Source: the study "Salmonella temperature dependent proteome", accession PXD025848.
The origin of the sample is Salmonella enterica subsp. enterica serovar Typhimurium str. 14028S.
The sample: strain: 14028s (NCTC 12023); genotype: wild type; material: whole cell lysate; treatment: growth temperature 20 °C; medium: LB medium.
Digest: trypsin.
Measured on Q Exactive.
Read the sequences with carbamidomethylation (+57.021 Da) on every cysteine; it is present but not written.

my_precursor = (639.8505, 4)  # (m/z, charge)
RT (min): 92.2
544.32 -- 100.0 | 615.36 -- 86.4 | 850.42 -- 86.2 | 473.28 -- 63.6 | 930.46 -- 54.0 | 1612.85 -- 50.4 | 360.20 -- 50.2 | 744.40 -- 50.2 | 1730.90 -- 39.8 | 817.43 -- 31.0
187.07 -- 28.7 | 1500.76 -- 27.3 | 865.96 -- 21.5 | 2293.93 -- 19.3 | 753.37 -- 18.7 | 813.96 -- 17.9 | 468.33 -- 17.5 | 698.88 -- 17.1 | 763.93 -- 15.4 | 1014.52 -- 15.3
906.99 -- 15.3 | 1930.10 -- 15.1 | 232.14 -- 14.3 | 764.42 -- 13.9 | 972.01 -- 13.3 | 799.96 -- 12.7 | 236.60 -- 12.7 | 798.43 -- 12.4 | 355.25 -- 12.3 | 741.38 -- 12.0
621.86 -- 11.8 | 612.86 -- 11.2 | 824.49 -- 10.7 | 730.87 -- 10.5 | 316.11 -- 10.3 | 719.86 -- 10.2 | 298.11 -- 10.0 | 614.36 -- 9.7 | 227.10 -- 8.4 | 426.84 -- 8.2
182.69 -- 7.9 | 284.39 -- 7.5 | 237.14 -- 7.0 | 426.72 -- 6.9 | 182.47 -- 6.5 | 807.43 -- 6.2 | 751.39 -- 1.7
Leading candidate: RVVIN(deam)KDTTTIIDGVGEEAAIQGR
Confidence: fair
Identified fragments: 187.07 -> internal-GE | 232.14 -> y(2)+ | 237.14 -> y(4)++ | 355.25 -> b(3)+ | 360.20 -> y(3)+ | 468.33 -> b(4)+ | 473.28 -> y(4)+ | 544.32 -> y(5)+ | 612.86 -> b(11)-H2O++ | 615.36 -> y(6)+ | 621.86 -> b(11)++ | 744.40 -> y(7)+ | 764.42 -> b(14)++ | 813.96 -> b(15)++ | 865.96 -> y(17)++ | 906.99 -> b(17)++ | 930.46 -> y(9)+ | 1730.90 -> y(17)+